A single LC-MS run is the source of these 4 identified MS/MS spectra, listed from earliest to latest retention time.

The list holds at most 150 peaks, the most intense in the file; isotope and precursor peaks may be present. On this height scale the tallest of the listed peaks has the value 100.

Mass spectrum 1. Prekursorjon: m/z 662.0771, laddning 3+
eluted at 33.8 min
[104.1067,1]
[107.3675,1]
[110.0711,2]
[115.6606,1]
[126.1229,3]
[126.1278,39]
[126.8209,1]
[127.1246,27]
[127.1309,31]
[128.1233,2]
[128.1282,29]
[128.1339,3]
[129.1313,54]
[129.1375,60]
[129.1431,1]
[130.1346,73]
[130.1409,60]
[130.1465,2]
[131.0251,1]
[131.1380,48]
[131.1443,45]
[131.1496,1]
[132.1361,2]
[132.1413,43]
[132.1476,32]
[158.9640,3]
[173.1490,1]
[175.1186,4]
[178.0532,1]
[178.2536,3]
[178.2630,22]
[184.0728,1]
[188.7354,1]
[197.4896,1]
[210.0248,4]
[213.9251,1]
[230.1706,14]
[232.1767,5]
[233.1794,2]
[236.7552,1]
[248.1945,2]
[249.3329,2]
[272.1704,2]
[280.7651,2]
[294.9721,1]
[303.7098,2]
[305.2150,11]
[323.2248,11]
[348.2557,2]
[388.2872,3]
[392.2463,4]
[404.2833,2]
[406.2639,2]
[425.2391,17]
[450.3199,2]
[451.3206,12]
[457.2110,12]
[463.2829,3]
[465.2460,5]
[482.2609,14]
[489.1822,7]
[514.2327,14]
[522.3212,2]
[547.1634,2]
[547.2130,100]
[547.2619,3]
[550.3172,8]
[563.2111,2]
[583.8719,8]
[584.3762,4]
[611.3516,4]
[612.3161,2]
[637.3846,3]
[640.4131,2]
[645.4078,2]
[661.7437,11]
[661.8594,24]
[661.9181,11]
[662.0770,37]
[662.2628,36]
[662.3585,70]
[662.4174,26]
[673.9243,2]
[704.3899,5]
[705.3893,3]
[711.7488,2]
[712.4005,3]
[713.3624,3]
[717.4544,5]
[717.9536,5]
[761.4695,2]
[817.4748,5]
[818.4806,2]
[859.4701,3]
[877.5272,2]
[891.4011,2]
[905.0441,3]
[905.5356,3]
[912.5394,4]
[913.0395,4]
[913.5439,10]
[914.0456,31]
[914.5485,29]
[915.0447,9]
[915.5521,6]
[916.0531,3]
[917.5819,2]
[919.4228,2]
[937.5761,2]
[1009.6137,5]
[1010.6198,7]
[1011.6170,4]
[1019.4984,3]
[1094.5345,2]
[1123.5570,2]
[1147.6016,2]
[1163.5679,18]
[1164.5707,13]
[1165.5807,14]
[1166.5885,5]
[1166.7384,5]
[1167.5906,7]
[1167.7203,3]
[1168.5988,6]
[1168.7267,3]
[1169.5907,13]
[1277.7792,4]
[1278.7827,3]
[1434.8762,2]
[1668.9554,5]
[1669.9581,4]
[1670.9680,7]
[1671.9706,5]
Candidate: [TMTpro]-SASPGLPK[TMTpro]GEK[TMTpro] via the M+1 peak (prob. 0.85)
Formula: C70[13C]21H154N16[15N]6O25; Stretches of unproven order: P4-G5, P7-K8, G9-E10
Fragment assignments: 451.3206: y1; 637.3846: y3; 1166.7384: y5; 583.8719: y5++; 640.4131: y6++; 717.4544: y8++; 392.2463: b1; 463.2829: b2; 550.3172: b3; 704.3899: b5; 817.4748: b6; 673.9243: b8++; 522.3212: a3; 661.7437: precursor+++; 305.2150: cleaved tag; 126.1229: tag reporter; 126.1278: tag reporter; 127.1246: tag reporter; 127.1309: tag reporter; 128.1233: tag reporter; 128.1282: tag reporter; 128.1339: tag reporter; 129.1313: tag reporter; 129.1375: tag reporter; 129.1431: tag reporter; 130.1346: tag reporter; 130.1409: tag reporter; 130.1465: tag reporter; 131.1380: tag reporter; 131.1443: tag reporter; 131.1496: tag reporter; 132.1361: tag reporter; 132.1413: tag reporter; 132.1476: tag reporter; 584.3762: y5++ isotope; 662.0770: precursor+++ isotope; 662.4174: precursor+++ 2nd isotope; 705.3893: b5 isotope; 717.9536: y8++ isotope; 818.4806: b6 isotope

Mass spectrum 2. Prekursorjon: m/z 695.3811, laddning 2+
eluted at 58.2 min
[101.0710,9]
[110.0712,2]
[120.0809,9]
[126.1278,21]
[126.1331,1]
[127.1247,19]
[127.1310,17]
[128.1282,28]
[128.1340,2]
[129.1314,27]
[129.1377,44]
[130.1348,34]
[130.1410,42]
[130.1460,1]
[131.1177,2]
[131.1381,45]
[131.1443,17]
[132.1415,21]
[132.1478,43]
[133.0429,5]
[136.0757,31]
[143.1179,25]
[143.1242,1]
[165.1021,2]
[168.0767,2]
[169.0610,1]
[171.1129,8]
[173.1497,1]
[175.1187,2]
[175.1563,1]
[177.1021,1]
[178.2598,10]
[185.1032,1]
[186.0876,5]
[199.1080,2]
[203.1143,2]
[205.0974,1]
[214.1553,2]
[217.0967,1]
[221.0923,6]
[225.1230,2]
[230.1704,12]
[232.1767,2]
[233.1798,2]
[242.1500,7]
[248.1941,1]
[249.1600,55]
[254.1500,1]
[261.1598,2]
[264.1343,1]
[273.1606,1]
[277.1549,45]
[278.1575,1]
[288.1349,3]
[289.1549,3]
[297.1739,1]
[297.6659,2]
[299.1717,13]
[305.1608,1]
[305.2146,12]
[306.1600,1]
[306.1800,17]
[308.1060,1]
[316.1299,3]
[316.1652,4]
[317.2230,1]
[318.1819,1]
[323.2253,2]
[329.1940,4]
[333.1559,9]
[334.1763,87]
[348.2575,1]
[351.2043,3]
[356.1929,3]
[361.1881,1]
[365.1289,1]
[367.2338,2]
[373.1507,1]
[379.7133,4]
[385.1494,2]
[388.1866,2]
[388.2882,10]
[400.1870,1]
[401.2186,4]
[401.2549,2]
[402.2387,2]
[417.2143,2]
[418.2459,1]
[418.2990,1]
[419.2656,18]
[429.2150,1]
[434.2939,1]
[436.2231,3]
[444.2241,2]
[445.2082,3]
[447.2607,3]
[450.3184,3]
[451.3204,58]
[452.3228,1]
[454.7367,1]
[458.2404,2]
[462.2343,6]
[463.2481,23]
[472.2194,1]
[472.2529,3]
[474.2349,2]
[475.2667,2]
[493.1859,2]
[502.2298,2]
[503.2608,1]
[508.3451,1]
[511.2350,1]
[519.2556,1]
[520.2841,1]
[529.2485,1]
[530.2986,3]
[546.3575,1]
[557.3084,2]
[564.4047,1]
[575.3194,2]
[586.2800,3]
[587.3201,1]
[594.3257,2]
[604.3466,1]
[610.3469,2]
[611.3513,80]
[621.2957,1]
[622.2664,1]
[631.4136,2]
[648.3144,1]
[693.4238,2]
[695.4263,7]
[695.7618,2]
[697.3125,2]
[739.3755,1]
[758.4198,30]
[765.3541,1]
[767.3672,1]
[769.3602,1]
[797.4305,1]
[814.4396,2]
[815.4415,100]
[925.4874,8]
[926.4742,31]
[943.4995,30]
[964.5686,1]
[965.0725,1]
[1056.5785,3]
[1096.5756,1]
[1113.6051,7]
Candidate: LYGIQGFC[Carbamidomethyl]K[TMTpro] (prob. 0.99)
Formula: C58[13C]7H101N13[15N]2O16S; Protein match: GrpE protein homolog 1, mitochondrial (Grpel1, Q99LP6); Stretches of unproven order: L1-Y2
Fragment assignments: 451.3204: y1; 611.3513: y2; 758.4198: y3; 815.4415: y4; 943.4995: y5; 472.2529: y5++; 1056.5785: y6; 1113.6051: y7; 557.3084: y7++; 277.1549: b2; 334.1763: b3; 447.2607: b4; 575.3194: b5; 434.2939: y1-NH3; 594.3257: y2-NH3; 797.4305: y4-H2O; 926.4742: y5-NH3; 520.2841: y6-NH3++; 1096.5756: y7-NH3; 316.1652: b3-H2O; 249.1600: a2; 306.1800: a3; 419.2656: a4; 143.1179: int. GI-CO; 171.1129: int. GI; 177.1021: int. GF-CO; 186.0876: int. QG; 205.0974: int. GF; 214.1553: int. IQ-CO; 221.0923: int. YG; 242.1500: int. IQ; 299.1717: int. GIQ; 308.1060: int. FC[Carbamidomethyl]; 333.1559: int. QGF; 356.1929: int. GIQG; 365.1289: int. GFC[Carbamidomethyl]; 462.2343: int. YGIQ; 493.1859: int. QGFC[Carbamidomethyl]; 101.0710: immonium Q; 120.0809: immonium F; 133.0429: immonium C(cam); 136.0757: immonium Y; 305.2146: cleaved tag; 126.1278: tag reporter; 126.1331: tag reporter; 127.1247: tag reporter; 127.1310: tag reporter; 128.1282: tag reporter; 128.1340: tag reporter; 129.1314: tag reporter; 129.1377: tag reporter; 130.1348: tag reporter; 130.1410: tag reporter; 130.1460: tag reporter; 131.1381: tag reporter; 131.1443: tag reporter; 132.1415: tag reporter; 132.1478: tag reporter; 278.1575: b2 isotope; 452.3228: y1 isotope

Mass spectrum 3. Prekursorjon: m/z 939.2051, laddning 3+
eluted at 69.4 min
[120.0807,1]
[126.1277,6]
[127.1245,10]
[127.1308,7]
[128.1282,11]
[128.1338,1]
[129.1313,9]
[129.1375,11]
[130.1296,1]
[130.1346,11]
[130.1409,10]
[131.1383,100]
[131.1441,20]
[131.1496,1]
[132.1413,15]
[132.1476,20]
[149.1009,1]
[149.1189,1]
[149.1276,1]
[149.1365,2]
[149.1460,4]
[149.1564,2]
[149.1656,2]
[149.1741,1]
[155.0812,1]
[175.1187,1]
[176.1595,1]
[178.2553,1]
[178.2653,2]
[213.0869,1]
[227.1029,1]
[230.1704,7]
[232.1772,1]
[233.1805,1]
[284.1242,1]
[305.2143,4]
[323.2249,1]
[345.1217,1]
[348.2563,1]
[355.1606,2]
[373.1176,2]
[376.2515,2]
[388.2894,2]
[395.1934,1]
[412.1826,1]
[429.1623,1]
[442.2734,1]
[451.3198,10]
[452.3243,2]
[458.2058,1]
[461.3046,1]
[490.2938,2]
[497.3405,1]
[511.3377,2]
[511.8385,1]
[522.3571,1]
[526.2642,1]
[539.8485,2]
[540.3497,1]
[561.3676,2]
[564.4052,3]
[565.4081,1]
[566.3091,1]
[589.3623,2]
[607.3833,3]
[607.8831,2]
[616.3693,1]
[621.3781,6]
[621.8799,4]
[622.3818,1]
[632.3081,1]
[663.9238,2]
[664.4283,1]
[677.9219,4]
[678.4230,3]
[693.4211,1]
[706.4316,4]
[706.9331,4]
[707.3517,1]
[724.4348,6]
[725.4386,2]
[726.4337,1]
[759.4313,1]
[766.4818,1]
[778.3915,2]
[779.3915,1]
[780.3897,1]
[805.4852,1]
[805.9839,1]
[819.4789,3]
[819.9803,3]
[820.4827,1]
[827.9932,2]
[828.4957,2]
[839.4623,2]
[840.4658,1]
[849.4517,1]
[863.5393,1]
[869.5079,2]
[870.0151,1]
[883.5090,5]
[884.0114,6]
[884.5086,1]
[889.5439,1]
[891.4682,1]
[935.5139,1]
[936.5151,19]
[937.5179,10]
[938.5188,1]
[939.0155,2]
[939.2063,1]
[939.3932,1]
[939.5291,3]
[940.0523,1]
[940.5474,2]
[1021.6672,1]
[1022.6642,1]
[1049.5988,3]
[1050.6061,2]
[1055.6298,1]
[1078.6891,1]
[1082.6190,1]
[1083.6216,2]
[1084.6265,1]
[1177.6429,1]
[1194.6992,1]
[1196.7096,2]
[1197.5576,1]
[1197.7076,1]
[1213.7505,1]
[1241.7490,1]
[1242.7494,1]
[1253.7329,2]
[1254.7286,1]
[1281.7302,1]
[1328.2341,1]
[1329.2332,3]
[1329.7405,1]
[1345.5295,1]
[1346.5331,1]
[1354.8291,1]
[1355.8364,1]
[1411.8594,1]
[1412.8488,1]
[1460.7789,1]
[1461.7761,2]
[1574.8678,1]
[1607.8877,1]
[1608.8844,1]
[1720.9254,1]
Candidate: [TMTpro]-ANVK[TMTpro]GYLGPEQLPDC[Carbamidomethyl]LK[TMTpro] via the M+1 peak (prob. 0.99)
Formula: C108[13C]21H211N25[15N]6O35S; Protein match: Malate dehydrogenase, mitochondrial (Mdh2, P08249); Stretches of unproven order: P9-E10
Fragment assignments: 451.3198: y1; 564.4052: y2; 724.4348: y3; 839.4623: y4; 936.5151: y5; 1049.5988: y6; 1460.7789: y10; 376.2515: b1; 490.2938: b2; 589.3623: b3; 1021.6672: b4; 511.3377: b4++; 1078.6891: b5; 539.8485: b5++; 1241.7490: b6; 621.3781: b6++; 1354.8291: b7; 677.9219: b7++; 1411.8594: b8; 706.4316: b8++; 819.4789: b10++; 883.5090: b11++; 348.2563: a1; 561.3676: a3; 1213.7505: a6; 155.0812: int. GP; 213.0869: int. PD; 227.1029: int. PE; 284.1242: int. GPE; 355.1606: int. PEQ; 373.1176: int. PDC[Carbamidomethyl]; 412.1826: int. GPEQ; 766.4818: int. K[TMTpro]GYL; 305.2143: cleaved tag; 126.1277: tag reporter; 127.1245: tag reporter; 127.1308: tag reporter; 128.1282: tag reporter; 128.1338: tag reporter; 129.1313: tag reporter; 129.1375: tag reporter; 130.1296: tag reporter; 130.1346: tag reporter; 130.1409: tag reporter; 131.1383: tag reporter; 131.1441: tag reporter; 131.1496: tag reporter; 132.1413: tag reporter; 132.1476: tag reporter; 452.3243: y1 isotope; 511.8385: b4++ isotope; 540.3497: b5++ isotope; 565.4081: y2 isotope; 621.8799: b6++ isotope; 622.3818: b6++ 2nd isotope; 678.4230: b7++ isotope; 706.9331: b8++ isotope; 725.4386: y3 isotope; 819.9803: b10++ isotope; 820.4827: b10++ 2nd isotope; 840.4658: y4 isotope; 884.0114: b11++ isotope; 884.5086: b11++ 2nd isotope; 937.5179: y5 isotope; 938.5188: y5 2nd isotope; 1022.6642: b4 isotope; 1050.6061: y6 isotope; 1242.7494: b6 isotope; 1355.8364: b7 isotope; 1461.7761: y10 isotope

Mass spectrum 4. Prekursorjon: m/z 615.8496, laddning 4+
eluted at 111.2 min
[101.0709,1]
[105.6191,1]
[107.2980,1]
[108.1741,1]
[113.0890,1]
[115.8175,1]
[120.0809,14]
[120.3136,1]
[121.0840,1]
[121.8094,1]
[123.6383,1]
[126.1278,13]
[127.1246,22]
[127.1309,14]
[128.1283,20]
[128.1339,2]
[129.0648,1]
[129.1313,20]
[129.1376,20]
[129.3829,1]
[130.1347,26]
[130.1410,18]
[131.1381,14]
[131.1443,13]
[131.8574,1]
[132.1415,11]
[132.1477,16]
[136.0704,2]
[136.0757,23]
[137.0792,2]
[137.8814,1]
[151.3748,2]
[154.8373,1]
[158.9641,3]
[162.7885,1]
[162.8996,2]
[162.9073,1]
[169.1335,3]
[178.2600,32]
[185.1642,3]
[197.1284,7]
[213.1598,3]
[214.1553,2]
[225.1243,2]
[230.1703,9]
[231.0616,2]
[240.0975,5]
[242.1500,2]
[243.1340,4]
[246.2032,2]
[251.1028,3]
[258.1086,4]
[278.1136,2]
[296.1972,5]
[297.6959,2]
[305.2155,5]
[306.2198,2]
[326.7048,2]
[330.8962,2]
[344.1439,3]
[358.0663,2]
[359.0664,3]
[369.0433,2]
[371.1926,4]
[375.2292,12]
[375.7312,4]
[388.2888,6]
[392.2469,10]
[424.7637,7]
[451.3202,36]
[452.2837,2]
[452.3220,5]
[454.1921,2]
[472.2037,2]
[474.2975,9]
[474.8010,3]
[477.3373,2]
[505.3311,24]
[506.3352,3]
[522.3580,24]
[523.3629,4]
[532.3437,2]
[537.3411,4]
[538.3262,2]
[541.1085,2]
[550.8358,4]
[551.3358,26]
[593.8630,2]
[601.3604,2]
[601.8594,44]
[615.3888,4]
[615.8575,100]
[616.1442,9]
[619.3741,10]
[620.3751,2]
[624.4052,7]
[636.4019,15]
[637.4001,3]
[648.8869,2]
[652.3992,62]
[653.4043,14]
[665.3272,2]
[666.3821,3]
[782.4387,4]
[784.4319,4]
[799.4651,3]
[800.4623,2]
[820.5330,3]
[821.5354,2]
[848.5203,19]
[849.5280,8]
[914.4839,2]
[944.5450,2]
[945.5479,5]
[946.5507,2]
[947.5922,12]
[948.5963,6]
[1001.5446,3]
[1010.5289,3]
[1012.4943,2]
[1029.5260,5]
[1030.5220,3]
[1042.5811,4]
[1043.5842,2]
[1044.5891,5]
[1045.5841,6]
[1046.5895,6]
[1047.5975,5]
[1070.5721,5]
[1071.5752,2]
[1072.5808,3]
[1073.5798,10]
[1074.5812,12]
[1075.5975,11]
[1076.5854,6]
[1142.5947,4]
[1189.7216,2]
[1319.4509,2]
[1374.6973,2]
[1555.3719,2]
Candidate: [TMTpro]-SLFPVVLEQLDDYNAK[TMTpro] via the M+1 peak (prob. 0.99)
Formula: C101[13C]14H181N21[15N]4O33; Protein match: Laminin subunit alpha-4 (Lama4, P97927); Stretches of unproven order: P4-V5, L7-E8
Fragment assignments: 451.3202: y1; 522.3580: y2; 636.4019: y3; 799.4651: y4; 914.4839: y5; 1029.5260: y6; 1142.5947: y7; 392.2469: b1; 505.3311: b2; 652.3992: b3; 848.5203: b5; 947.5922: b6; 1189.7216: b8; 619.3741: y3-NH3; 782.4387: y4-NH3; 1012.4943: y6-NH3; 477.3373: a2; 624.4052: a3; 169.1335: int. PV-CO; 185.1642: int. VL-CO; 197.1284: int. PV; 213.1598: int. VL; 214.1553: int. QL-CO; 225.1243: int. LE-H2O; 231.0616: int. DD; 240.0975: int. EQ-H2O; 242.1500: int. QL; 243.1340: int. LE; 258.1086: int. EQ; 278.1136: int. YN; 296.1972: int. PVV; 344.1439: int. LDD; 371.1926: int. LEQ; 472.2037: int. QLDD; 538.3262: int. PVVLE; 666.3821: int. PVVLEQ; 101.0709: immonium Q; 120.0809: immonium F; 136.0757: immonium Y; 305.2155: cleaved tag; 126.1278: tag reporter; 127.1246: tag reporter; 127.1309: tag reporter; 128.1283: tag reporter; 128.1339: tag reporter; 129.1313: tag reporter; 129.1376: tag reporter; 130.1347: tag reporter; 130.1410: tag reporter; 131.1381: tag reporter; 131.1443: tag reporter; 132.1415: tag reporter; 132.1477: tag reporter; 121.0840: immonium F isotope; 137.0792: immonium Y isotope; 306.2198: cleaved tag isotope; 452.3220: y1 isotope; 506.3352: b2 isotope; 523.3629: y2 isotope; 620.3751: y3-NH3 isotope; 637.4001: y3 isotope; 653.4043: b3 isotope; 800.4623: y4 isotope; 849.5280: b5 isotope; 948.5963: b6 isotope; 1030.5220: y6 isotope

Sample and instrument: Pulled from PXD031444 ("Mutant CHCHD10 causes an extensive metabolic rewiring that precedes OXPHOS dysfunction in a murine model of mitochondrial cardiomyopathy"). Sample organism: Mus musculus. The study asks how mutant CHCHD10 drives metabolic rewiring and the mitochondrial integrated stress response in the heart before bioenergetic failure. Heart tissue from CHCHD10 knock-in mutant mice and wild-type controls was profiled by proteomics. Sample details: material: heart. Proteins were digested with trypsin. Mass spectrometer Orbitrap Fusion Lumos, fragmentation HCD.